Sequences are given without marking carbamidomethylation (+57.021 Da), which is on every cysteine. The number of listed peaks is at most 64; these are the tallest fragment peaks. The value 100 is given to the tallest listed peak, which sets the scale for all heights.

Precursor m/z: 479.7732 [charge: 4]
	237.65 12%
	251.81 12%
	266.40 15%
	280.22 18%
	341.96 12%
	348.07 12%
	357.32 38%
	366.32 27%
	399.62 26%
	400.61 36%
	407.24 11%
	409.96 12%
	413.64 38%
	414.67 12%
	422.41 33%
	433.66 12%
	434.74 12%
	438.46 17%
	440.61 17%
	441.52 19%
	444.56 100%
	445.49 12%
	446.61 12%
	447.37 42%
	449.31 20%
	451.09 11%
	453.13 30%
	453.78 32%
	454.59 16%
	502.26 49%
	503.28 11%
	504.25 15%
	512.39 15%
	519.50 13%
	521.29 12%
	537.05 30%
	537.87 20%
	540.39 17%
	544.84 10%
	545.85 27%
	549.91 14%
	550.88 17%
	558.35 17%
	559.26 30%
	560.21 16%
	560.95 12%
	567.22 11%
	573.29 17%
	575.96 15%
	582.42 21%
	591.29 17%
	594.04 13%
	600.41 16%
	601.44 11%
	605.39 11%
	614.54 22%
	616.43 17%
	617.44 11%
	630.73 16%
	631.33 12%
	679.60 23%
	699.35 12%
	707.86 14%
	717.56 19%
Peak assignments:
251.81  b4²⁺ or y4²⁺
357.32  b7²⁺
400.61  b12³⁺
413.64  b8²⁺
502.26  y4 or b4
521.29  b10²⁺
545.85  y10²⁺
559.26  b5
600.41  b12²⁺
679.60  y13²⁺
707.86  y14²⁺ or b14²⁺
Peptide call: VR(+10)VHGPGIQSGTTNK(+8)PNK(+8), probability 99%
Modifications: a heavy SILAC label on R2, a heavy SILAC label on K15 and a heavy SILAC label on K18; Share of listed intensity explained: 23%; Bond coverage: 5 of 17; Protein match: Filamin-A (FLNA, P21333); Observed mass: 1915.064 Da; Residues whose order the peaks leave open: V1-G5, P6-G7, Q9-S10, G11-T12, T13-K18

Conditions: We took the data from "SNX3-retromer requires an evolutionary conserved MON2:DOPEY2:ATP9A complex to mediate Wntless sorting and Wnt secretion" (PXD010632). Source species: Homo sapiens. Sample details: strain: RPE-1; material: cell lysate; extract: GFP nanotrap immunoprecipitation; silac channels: GFP (light), GFP-SNX3 (medium), GFP-SNX12 (heavy). Proteins were digested with trypsin. Fragment spectra were generated by CID and measured on LTQ Orbitrap Velos. Fragment masses are of low resolution, good to about 0.5 m/z.